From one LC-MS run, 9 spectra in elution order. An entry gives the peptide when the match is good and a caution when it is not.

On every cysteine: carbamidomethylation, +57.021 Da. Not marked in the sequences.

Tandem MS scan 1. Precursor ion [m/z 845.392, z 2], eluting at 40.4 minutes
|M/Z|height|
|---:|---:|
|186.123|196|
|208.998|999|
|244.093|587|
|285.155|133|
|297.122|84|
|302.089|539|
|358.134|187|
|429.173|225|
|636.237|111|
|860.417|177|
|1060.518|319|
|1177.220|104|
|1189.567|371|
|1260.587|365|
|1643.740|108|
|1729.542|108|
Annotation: y7 = 860.417, y9 = 1060.518, y10 = 1189.567, y11 = 1260.587, b2 = 244.093, b3 = 358.134, b4 = 429.173
Putative IDs:
- NENAAETVNDQVQEK picked at isotope +1 | 0.90
Modified residues: none
Backbone bonds with an ion: 6 of 14
Precursor neutral mass: 1688.769 Da (M+1 peak)
Stretches of unproven order: N1-E2, T7-V8, N9-K15

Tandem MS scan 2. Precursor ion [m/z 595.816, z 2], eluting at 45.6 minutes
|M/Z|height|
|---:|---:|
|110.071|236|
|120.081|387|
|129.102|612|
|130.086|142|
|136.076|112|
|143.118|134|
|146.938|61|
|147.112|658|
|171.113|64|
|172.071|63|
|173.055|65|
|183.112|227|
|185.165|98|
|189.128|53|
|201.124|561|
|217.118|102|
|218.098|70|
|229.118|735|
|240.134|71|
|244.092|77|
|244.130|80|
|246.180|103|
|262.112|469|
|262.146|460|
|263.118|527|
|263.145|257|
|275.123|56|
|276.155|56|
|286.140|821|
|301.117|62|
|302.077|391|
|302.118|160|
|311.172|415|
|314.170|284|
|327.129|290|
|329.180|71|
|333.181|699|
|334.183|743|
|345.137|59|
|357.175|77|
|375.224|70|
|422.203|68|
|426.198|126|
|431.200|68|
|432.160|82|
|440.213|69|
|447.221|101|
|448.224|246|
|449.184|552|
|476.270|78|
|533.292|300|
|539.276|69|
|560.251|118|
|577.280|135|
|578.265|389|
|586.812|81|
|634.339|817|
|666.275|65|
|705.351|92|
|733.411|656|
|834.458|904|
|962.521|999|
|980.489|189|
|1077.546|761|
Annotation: y1 = 147.112, y2 = 276.155, y3 = 375.224, y4 = 476.270, y5 = 533.292, y6 = 634.339, y7 = 733.411, y8 = 834.458, y10 = 962.521, y11 = 1077.546, y11^2 = 539.276, b2 = 229.118, b3 = 286.140, b4 = 357.175, y1-H2O = 129.102, y1-NH3 = 130.086, b5-H2O = 440.213, a2 = 201.124, a4 = 329.180, prec-H2O^2 = 586.812, int. DG = 173.055, int. DGA = 244.092
Putative IDs:
- IDGATVTGTVEK | 0.99
Modified residues: none
Backbone bonds with an ion: 11 of 11
Precursor neutral mass: 1189.617 Da
Stretches of unproven order: none

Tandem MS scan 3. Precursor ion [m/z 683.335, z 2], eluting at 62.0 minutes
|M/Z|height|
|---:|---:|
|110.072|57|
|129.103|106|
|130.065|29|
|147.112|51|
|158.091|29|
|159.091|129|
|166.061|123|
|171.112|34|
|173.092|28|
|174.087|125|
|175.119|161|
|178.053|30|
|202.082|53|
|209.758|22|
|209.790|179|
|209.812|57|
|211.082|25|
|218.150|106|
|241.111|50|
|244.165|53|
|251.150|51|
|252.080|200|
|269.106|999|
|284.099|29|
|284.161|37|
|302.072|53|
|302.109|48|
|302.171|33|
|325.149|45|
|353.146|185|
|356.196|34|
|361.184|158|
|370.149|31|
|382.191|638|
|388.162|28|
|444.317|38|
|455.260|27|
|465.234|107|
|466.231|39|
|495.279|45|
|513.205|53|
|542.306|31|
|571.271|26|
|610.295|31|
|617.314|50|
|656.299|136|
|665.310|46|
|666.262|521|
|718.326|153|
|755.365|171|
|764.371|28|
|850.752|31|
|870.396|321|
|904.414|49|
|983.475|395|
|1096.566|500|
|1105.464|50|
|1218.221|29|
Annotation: y1 = 175.119, y6 = 656.299, y7 = 755.365, y8 = 870.396, y9 = 983.475, y10 = 1096.566, y11^2 = 617.314, b2 = 269.106, b3 = 382.191, b4 = 495.279, b5 = 610.295, y1-NH3 = 158.091, a2 = 241.111, int. HL = 251.150, immonium H = 110.072
Putative IDs:
- MHLIDVSGSYSR picked at isotope +1 | 0.99
Modified residues: none
Backbone bonds with an ion: 7 of 11
Precursor neutral mass: 1364.655 Da (M+1 peak)
Stretches of unproven order: S7-S11

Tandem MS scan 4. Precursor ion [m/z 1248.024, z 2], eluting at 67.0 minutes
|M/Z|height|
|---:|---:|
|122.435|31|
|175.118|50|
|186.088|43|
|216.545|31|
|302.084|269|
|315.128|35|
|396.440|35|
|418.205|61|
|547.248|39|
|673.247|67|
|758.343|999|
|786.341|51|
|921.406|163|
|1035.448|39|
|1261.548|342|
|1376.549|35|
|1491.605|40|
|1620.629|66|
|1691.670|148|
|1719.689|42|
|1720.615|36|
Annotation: y1 = 175.118, y3 = 418.205, y4 = 547.248, y7 = 758.343, y8 = 921.406, y9 = 1035.448, y11 = 1261.548, y12 = 1376.549, y13 = 1491.605, y14 = 1620.629, y15 = 1691.670, b2 = 186.088, b3 = 315.128, b6-NH3 = 673.247, b7-NH3 = 786.341, b15-NH3 = 1719.689
Putative IDs:
- GQEFNNLAEDDPENYPGGENER picked at isotope +1 | 0.98
Modified residues: none
Backbone bonds with an ion: 13 of 21
Precursor neutral mass: 2494.033 Da (M+1 peak)
Stretches of unproven order: G1-Q2, F4-L7, P12-E13, P16-G18, N20-E21

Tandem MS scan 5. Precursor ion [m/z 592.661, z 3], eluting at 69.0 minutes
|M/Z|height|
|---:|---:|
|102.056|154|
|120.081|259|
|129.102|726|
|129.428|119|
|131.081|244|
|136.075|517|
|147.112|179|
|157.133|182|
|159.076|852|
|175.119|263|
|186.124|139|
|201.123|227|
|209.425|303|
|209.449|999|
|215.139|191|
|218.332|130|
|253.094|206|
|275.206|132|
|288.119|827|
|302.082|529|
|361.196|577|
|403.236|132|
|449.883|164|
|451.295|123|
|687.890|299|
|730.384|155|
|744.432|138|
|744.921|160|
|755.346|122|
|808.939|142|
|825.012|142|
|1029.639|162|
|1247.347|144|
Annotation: y1 = 147.112, y2 = 275.206, y9 = 1029.639, y12^2 = 687.890, y13^2 = 744.432, y14^2 = 808.939, b2 = 159.076, b3 = 288.119, y1-H2O = 129.102, a2 = 131.081, immonium E = 102.056
Putative IDs:
- TGELVDMAVEKDIVKK picked at isotope +1 | 0.90
Modified residues: none
Backbone bonds with an ion: 6 of 15
Precursor neutral mass: 1774.961 Da (M+1 peak)
Stretches of unproven order: T1-G2, V5-M7, A8-V14

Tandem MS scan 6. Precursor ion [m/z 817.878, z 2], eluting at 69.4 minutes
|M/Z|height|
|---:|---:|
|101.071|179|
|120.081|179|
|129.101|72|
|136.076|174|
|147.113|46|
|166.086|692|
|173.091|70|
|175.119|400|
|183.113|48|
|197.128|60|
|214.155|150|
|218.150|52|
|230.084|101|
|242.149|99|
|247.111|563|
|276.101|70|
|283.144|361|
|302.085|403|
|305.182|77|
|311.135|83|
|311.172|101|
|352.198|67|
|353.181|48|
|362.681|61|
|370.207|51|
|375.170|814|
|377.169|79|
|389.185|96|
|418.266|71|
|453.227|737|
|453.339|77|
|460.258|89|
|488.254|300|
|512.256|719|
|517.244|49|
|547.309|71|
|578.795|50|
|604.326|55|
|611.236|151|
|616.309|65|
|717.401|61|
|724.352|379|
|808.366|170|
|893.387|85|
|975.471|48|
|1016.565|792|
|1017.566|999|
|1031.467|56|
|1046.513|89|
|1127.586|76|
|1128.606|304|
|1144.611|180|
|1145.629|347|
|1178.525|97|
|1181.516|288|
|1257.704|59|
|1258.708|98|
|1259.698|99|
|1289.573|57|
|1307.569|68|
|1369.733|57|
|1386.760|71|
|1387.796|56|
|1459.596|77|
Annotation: y1 = 175.119, y3 = 453.227, y5 = 724.352, y8^2 = 512.256, b2 = 311.135, b5 = 611.236, b10 = 1181.516, b12 = 1459.596, y7-NH3 = 893.387, y10-NH3 = 1178.525, a2 = 283.144, prec-H2O^2 = 808.366, immonium Q = 101.071, immonium F = 120.081, immonium Y = 136.076
Putative IDs:
- FYQGDIADRDFMR picked at isotope +1 | 0.70
Precursor neutral mass: 1633.741 Da (M+1 peak)

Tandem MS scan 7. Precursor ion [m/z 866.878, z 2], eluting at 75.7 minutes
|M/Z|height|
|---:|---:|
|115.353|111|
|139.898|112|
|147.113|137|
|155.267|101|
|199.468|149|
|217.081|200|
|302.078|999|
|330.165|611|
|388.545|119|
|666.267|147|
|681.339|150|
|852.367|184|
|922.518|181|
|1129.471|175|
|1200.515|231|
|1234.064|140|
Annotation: y5 = 666.267, y7 = 852.367, y9 = 1129.471, y10 = 1200.515, b2 = 217.081, b3 = 330.165
Putative IDs:
- SELMAANYSVAEMCR picked at isotope +1 | 0.90
Modified residues: only the fixed ones
Backbone bonds with an ion: 6 of 14
Precursor neutral mass: 1731.741 Da (M+1 peak)
Stretches of unproven order: S1-E2, M4-A5, N7-Y8, S9-V10, A11-R15

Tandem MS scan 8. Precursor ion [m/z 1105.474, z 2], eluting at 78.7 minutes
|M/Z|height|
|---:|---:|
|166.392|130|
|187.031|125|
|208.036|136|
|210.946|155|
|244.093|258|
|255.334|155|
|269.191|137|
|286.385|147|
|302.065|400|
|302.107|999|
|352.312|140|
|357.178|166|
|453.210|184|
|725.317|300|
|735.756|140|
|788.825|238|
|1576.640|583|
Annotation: y6 = 725.317, y13 = 1576.640, y13^2 = 788.825, b2 = 244.093, b3 = 357.178, b4-H2O = 453.210
Putative IDs:
- ENLNYPSDM(ox)YLEGSDQYR | 0.60
Precursor neutral mass: 2208.933 Da

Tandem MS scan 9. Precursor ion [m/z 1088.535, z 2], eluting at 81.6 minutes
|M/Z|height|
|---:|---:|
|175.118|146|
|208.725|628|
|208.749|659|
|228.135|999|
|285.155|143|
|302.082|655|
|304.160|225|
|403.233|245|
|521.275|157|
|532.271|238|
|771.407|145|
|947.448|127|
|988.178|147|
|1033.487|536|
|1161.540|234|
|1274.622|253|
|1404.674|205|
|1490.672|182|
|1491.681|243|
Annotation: y1 = 175.118, y2 = 304.160, y3 = 403.233, y4 = 532.271, y9 = 1033.487, y10 = 1161.540, y11 = 1274.622, y13 = 1490.672, b2 = 228.135, b8 = 771.407, int. NIG = 285.155, y13 13C = 1491.681
Putative IDs:
- LNIGSAQSELQSDDALEVER picked at isotope +2 | 0.99
Modified residues: none
Backbone bonds with an ion: 10 of 19
Precursor neutral mass: 2175.055 Da (M+2 peak)
Stretches of unproven order: L1-N2, I3-Q7, S12-L16

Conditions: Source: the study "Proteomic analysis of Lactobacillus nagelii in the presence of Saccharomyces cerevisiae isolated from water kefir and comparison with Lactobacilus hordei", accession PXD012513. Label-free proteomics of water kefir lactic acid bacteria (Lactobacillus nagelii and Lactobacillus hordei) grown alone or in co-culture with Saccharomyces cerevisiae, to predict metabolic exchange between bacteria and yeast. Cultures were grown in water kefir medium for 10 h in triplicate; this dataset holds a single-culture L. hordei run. Enzymatic digestion was performed using trypsin. Instrument = Q Exactive HF; fragmentation = HCD.